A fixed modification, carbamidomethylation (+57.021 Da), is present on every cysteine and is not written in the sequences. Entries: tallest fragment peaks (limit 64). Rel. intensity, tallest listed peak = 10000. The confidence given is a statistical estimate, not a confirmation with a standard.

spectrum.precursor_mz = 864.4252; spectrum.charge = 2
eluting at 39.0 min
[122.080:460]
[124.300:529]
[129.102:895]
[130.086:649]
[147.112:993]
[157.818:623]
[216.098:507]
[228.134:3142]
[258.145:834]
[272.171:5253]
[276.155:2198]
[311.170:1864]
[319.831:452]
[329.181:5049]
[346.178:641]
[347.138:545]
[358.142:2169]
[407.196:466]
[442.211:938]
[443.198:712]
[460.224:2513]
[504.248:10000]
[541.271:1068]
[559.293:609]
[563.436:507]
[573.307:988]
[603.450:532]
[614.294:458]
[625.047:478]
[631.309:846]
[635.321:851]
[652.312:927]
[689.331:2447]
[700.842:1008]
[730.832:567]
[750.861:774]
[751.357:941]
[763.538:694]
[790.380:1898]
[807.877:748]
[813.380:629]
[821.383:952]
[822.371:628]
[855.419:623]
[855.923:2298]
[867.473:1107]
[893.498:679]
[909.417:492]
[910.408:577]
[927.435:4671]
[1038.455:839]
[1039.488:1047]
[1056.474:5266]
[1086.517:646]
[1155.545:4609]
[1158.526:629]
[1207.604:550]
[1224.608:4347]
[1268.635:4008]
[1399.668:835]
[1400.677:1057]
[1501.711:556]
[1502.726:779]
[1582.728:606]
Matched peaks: 147.11 -> y1; 276.16 -> y2; 407.20 -> y3; 504.25 -> y4; 689.33 -> y6; 790.38 -> y7; 927.44 -> y8; 1056.47 -> y9; 1155.55 -> y10; 1268.64 -> y11; 1399.67 -> y12; 750.86 -> y13²⁺; 807.88 -> y14²⁺; 228.13 -> b2; 329.18 -> b3; 460.22 -> b4; 573.31 -> b5; 1224.61 -> b11; 129.10 -> y1-H2O; 130.09 -> y1-NH3; 258.15 -> y2-H2O; 614.29 -> y5-H2O; 909.42 -> y8-H2O; 910.41 -> y8-NH3; 1038.46 -> y9-H2O; 311.17 -> b3-H2O; 442.21 -> b4-H2O; 443.20 -> b4-NH3; 855.42 -> precursor-H2O²⁺; 855.92 -> precursor-NH3²⁺; 216.10 -> internal NT; 346.18 -> internal TML; 347.14 -> internal NTM; 358.14 -> internal PME; 751.36 -> y13²⁺ iso1; 1400.68 -> y12 iso1
Suggested sequence: LNTMLVEHTGQPMEK [high]
Mods: none | Error: -1.4 ppm | Bond coverage: 13 of 14 | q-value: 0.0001 | From protein: ATP-dependent Clp protease proteolytic subunit 2 (clpP2, Q59993) | Neutral mass: 1726.836 Da | Residues the ladder does not order: G10-Q11

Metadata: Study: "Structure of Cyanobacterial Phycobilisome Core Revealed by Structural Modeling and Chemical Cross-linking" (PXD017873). The material is from Synechocystis sp. PCC 6803 substr. GT-S. The study aims to model the structure of the cyanobacterial phycobilisome core and its coupling to the photosystems. Isolated phycobilisome core preparations were cross-linked with an isotope-coded cross-linker, and the cross-links were identified by mass spectrometry. The cross-link restraints were combined with homology modeling. Experimental condition: treatment: BS3 chemical cross-linking. Cleavage enzyme: trypsin. Instrument: Q Exactive HF.